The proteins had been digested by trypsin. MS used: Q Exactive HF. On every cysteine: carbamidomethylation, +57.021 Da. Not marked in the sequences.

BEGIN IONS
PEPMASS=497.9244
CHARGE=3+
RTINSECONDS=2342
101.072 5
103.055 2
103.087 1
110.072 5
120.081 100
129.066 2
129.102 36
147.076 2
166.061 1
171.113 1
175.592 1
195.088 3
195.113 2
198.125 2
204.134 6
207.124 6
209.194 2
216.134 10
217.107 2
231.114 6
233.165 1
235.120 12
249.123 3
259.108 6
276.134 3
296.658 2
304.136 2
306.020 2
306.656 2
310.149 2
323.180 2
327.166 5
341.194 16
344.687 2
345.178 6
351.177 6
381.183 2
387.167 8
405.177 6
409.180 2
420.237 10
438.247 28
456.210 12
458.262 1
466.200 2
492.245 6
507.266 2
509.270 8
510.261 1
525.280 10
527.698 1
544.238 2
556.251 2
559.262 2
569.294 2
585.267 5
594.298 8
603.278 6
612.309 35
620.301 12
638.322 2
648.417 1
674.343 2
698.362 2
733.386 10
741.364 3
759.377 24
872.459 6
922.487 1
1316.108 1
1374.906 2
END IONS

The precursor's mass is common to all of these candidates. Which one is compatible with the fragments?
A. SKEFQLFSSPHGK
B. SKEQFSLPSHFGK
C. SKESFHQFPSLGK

A; SKEFQLFSSPHGK. How many b and y ions match? 13 for A, 6 for B and 3 for C.

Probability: 99%
Matched peaks: 120.081 imm F; 129.102 y1-H2O+; 612.309 y6+; 438.247 y4+; 759.377 y7+; 341.194 y3+; 235.120 int. PH; 620.301 b5+; 420.237 y4-H2O+; 525.280 y5+; 216.134 b2+; 733.386 b6+; 387.167 int. EFQ-H2O; 594.298 y6-H2O+; 603.278 b5-NH3+; 492.245 b4+; 345.178 b3+; 405.177 int. EFQ; 204.134 y2+; 872.459 y8+; 207.124 int. PH-CO; 101.072 imm Q; 327.166 b3-H2O+; 110.072 imm H; 741.364 y7-H2O+; 276.134 int. FQ; 195.088 int. HG; 409.180 int. SSPH; 323.180 y3-H2O+; 507.266 y5-H2O+; 198.125 b2-H2O+; 306.656 y6++